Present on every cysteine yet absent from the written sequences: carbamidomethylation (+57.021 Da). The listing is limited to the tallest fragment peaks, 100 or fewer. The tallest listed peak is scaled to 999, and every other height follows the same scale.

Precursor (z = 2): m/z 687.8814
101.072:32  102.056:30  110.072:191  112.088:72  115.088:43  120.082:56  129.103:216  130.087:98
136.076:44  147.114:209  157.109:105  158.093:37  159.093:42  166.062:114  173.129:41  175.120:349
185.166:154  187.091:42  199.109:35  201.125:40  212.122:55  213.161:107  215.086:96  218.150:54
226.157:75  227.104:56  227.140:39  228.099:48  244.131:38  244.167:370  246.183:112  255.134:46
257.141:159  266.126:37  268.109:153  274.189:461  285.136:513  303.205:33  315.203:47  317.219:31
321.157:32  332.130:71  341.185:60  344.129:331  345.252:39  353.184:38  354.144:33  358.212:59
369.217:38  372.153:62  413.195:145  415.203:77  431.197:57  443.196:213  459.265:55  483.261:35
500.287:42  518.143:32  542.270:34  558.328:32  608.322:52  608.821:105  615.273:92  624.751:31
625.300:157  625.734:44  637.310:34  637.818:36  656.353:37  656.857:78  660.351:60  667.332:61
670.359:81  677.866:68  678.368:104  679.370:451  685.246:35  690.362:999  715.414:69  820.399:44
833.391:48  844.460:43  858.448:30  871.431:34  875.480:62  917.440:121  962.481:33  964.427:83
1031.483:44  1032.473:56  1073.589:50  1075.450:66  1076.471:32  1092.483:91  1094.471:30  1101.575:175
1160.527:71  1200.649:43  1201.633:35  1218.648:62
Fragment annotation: 102.056 imm. E | 112.088 imm. R-NH3 | 120.082 imm. F | 157.109 y1-H2O | 158.093 y1-NH3 | 175.120 y1 | 274.189 y2 | 358.212 y6^2+ | 483.261 y4-NH3 | 500.287 y4 | 660.351 b5 | 679.370 prec-NH3^2+ | 715.414 y6 | 844.460 y7 | 858.448 b7-NH3 | 875.480 b7 | 1101.575 b9 | 1200.649 b10 | 1201.633 y10-NH3 | 1218.648 y10
Assignment: RNFIESKPEVR [confident]
Chemical formula: C60H99N19O18
Explained intensity: 23%
Bond coverage: 6 of 10
Order not fixed by the main ion series: N2-I4, S6-K7, P8-E9
Probably mixed in: FHQMCDVTNPK/2 at m/z 688.81, with 147.114 y1 | 244.167 y2 | 285.136 b2 | 413.195 b3 | 558.328 y5 | 833.391 y7 | 964.427 y8 | 1092.483 y9

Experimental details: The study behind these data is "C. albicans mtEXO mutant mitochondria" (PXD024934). Taxonomy: Candida albicans. Sample conditions: material: isolated mitochondria; extract: FASP trypsin digest. Digestion: trypsin. Spectra were acquired by HCD fragmentation; the instrument was LTQ Orbitrap Elite.